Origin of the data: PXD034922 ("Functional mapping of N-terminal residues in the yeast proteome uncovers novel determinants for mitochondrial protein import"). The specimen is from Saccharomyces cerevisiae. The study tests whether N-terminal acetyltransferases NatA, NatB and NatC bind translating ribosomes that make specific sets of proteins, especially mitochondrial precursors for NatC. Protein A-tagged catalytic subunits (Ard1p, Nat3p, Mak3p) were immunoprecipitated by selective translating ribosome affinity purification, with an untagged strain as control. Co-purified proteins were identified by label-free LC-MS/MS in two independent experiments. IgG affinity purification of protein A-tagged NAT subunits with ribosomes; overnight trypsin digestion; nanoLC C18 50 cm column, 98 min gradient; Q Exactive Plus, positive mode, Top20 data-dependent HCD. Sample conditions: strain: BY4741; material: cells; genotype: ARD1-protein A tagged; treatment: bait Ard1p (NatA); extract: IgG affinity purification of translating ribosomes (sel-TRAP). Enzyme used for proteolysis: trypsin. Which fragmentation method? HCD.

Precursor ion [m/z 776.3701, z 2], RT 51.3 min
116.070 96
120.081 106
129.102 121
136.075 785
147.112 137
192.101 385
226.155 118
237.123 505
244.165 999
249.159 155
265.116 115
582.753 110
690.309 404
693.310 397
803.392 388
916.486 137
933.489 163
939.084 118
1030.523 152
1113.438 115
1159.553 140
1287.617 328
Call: YTGAENLLAMEDPK
ID confidence: 99%
Mods: none
Chemical formula: C67H106N16O24S
Theoretical neutral mass: 1550.7287 Da
Error: -1.9 ppm
Protein: Methionine aminopeptidase 2 (MAP2, P38174)
Location: 143-156
Taxon: Saccharomyces cerevisiae
Order not fixed by the main ion series: Y1-T2, G3-A4, N6-L7, A9-D12
Annotation:
147.112: y1
244.165: y2
690.309: y6
803.392: y7
1030.523: y9
1159.553: y10
1287.617: y12
265.116: b2
129.102: y1-H2O
226.155: y2-H2O
237.123: a2
136.075: immonium Y